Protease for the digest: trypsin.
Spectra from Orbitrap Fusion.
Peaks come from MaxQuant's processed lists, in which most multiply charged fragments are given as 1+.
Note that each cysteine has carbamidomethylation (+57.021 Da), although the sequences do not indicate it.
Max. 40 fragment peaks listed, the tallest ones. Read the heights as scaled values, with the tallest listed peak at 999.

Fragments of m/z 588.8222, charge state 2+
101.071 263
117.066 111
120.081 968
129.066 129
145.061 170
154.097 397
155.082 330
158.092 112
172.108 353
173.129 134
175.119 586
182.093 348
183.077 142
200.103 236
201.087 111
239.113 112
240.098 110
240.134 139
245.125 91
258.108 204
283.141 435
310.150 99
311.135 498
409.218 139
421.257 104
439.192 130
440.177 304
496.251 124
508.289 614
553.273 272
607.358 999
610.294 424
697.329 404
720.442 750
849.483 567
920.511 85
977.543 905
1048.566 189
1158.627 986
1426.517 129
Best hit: QAGAEIVSFVR
Confidence: 99%
Alternatives: none
Mods: none; Cleavages seen: 7 of 10; Stretches of unproven order: Q1-A2, G3-A4, F9-V10
Labelled peaks: 175.119 is y1 +R; 421.257 is y3 +FV; 508.289 is y4 +S; 607.358 is y5 +V; 720.442 is y6 +I; 849.483 is y7 +E; 977.543 is y9 +GA; 200.103 is b2 +QA; 158.092 is y1-NH3; 182.093 is b2-H2O; 183.077 is b2-NH3; 239.113 is b3-H2O; 240.098 is b3-NH3; 310.150 is b4-H2O; 311.135 is b4-NH3; 439.192 is b5-H2O; 440.177 is b5-NH3; 101.071 is a1; 172.108 is a2; 129.066 is internal AG; 201.087 is internal AE; 258.108 is internal GAE; 120.081 is immonium F